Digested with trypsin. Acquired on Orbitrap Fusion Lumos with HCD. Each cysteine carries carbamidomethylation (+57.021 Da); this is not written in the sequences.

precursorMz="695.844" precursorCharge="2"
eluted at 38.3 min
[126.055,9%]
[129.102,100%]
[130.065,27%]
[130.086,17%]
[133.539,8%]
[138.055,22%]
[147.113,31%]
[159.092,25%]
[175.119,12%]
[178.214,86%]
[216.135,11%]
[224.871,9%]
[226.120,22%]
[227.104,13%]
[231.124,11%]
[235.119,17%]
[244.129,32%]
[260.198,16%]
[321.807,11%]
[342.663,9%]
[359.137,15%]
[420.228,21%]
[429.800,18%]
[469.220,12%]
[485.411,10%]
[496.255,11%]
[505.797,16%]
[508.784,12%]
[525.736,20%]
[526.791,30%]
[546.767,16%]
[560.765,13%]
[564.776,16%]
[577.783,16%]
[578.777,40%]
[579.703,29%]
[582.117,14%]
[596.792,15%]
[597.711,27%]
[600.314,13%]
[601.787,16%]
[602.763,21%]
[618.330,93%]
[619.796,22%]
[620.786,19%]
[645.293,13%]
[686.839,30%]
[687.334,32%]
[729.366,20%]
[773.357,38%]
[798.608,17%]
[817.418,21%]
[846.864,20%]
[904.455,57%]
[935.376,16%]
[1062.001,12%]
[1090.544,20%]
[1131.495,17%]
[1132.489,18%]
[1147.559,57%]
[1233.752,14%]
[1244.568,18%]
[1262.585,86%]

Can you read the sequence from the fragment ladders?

The precursor appears at m/z 695.844 with charge 2+; its neutral mass is 1389.673 Da.

y ladder as read from the C-terminus, with water plus a proton (19.018) as the base:
y1 147.113: +128.095 = K
y2 260.198: +113.085 = L/I
y3 420.228: +160.030 = C(+57.02)
y5 618.330: +198.102 = possibly P + T (order not shown)
y7 817.418: +199.088 = possibly A + Q (order not shown)
y8 904.455: +87.037 = S
y9 1090.544: +186.089 = W
y10 1147.559: +57.015 = G
y11 1262.585: +115.026 = a mass that would fit D
Going from the last y ion to the whole peptide (MH+): 128.10 = K

b ladder, read from the N-terminal end, beginning with a proton (1.007):
b2 244.129: +243.122 = possibly D + K, or R + S (order not shown)
b? 645.293: +401.164 = a gap (residues unknown)
b? 773.357: +128.064 = Q
b? 1131.495: +358.138 = a gap (residues unknown)
b? 1244.568: +113.073 = L/I
The whole peptide (MH+ - H2O) lies 128.10 above the last b ion, matching K

Given the precursor mass, the b ion at 645.293 and the y ion at 817.418 break bonds that are 71.02 apart: A

Together the steps give K{115.026}GWSAQ{198.102}CLK, with each open stretch written as its mass. L stands for leucine or isoleucine, which have the same mass.

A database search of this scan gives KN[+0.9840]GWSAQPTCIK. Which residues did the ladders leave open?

115.026 = N[+0.9840] (calculated 115.027)
198.102 = PT (calculated 198.100)
The peptide's calculated mass is 1389.671 Da.

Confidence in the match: 99%
Interpreted peaks: 147.113: y1, 260.198: y2, 420.228: y3, 618.330: y5, 817.418: y7, 904.455: y8, 1090.544: y9, 1147.559: y10, 1262.585: y11, 244.129: b2, 645.293: b6, 773.357: b7, 1131.495: b10, 1244.568: b11, 129.102: y1-H2O, 130.086: y1-NH3, 600.314: y5-H2O, 729.366: y6-NH3, 226.120: b2-H2O, 227.104: b2-NH3, 469.220: b4-H2O, 216.135: a2, 686.839: parent-H2O++, 687.334: parent-NH3++, 359.137: int(N[+0.9840]GW), 159.092: immonium W, 1132.489: b10 13C